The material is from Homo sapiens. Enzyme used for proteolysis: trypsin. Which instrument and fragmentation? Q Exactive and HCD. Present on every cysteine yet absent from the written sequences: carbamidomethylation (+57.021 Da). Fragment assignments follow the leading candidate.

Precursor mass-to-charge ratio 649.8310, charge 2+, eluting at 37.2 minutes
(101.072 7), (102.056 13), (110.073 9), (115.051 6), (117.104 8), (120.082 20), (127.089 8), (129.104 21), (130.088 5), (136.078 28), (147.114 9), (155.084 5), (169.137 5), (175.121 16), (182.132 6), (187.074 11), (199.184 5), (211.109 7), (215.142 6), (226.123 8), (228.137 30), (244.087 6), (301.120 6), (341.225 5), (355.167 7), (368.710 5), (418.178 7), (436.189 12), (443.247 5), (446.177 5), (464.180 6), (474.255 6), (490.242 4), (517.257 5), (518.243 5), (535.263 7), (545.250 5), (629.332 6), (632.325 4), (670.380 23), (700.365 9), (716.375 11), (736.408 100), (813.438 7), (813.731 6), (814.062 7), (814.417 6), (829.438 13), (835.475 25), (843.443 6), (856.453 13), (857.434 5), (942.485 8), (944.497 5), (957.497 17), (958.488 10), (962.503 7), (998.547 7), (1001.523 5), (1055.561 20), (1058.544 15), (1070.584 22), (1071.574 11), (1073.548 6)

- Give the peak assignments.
  102.056  imm E
115.051  b2
136.078  imm Y
175.121  y1
301.120  b4
368.710  y6++
436.189  a5
446.177  b5-H2O
464.180  b5
545.250  b6-H2O
736.408  y6
835.475  y7
998.547  y8
1055.561  y9

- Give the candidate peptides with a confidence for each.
  GGEGYVPTSYLR, 99%

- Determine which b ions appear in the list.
  b2, b4 and b5.

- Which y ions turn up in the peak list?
  y1, y6, y7, y8 and y9.